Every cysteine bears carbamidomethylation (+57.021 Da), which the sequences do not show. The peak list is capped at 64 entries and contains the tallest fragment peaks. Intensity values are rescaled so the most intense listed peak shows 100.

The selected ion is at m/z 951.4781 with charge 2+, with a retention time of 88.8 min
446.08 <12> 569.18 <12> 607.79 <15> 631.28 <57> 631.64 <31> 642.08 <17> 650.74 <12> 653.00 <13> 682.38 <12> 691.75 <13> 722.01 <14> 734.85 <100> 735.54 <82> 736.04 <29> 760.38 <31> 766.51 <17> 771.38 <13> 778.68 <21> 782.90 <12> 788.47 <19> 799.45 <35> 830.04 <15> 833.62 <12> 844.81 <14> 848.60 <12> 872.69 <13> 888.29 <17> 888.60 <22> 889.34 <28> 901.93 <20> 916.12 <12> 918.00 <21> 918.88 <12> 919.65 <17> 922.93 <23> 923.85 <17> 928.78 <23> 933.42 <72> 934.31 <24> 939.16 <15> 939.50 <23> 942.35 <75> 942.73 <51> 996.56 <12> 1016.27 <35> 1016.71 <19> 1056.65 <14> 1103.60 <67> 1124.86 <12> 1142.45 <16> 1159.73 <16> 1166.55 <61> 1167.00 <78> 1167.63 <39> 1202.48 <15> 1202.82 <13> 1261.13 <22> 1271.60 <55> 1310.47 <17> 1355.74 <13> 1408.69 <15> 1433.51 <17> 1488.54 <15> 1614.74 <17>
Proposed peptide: EAEQEIVSGAQEPFVIR (90%)
Elemental formula: C83H132N22O29 | Precursor error: -6.0 ppm | Bond coverage: 7 of 16 | Protein match: PH domain-containing protein (AB1Y20_011736, A0AB34IHD9) | Taxon: Prymnesium parvum | Precursor neutral mass: 1900.942 Da
Peak assignments:
m/z 569.18: b5-H2O
m/z 631.28: y5
m/z 682.38: b6-H2O
m/z 760.38: y6
m/z 771.38: a7
m/z 799.45: b7
m/z 888.60: y7
m/z 942.35: parent-H2O^2
m/z 996.56: b10-H2O
m/z 1016.27: y9
m/z 1103.60: y10
m/z 1142.45: b11
m/z 1202.48: y11
m/z 1271.60: b12
m/z 1614.74: b15

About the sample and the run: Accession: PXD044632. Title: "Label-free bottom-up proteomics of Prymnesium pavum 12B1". Biological source: Prymnesium parvum. Recorded for this sample: strain: 12B1; material: lyophilized cell pellet; extract: tryptic peptides (urea/SDS lysate). The proteins underwent trypsin digestion. The fragmentation method was CID, and the measurements were made on Orbitrap Fusion. Fragment m/z values are accurate only to about 0.5.